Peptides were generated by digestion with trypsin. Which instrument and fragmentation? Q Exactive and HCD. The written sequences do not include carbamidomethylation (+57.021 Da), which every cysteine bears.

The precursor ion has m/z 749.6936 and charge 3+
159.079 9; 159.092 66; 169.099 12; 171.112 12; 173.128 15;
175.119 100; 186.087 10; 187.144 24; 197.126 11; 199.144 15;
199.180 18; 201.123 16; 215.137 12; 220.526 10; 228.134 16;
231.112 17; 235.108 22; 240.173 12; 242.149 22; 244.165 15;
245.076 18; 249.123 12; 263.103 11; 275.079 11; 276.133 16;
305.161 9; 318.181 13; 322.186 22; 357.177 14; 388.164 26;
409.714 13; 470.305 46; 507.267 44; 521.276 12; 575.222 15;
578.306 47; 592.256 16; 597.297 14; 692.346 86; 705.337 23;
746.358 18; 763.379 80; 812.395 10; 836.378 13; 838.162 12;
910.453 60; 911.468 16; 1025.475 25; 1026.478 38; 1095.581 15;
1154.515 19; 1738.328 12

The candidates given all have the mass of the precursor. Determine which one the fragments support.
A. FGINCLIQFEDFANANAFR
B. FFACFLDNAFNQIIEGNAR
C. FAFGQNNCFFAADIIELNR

A, which is FGINCLIQFEDFANANAFR.

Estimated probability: 99%
Peak labels: y1 = 175.119, y2 = 322.186, y4 = 507.267, y5 = 578.306, y6 = 692.346, y7 = 763.379, y8 = 910.453, y9 = 1025.475, y10 = 1154.515, b3 = 318.181, b5 = 592.256, b6 = 705.337, y2-NH3 = 305.161, y7-NH3 = 746.358, b5-NH3 = 575.222, int. GI = 171.112, int. AN = 186.087, int. IN = 228.134, int. DF-CO = 235.108, int. IQ = 242.149, int. ED = 245.076, int. DF = 263.103, int. NC = 275.079, int. QF = 276.133, int. INC = 388.164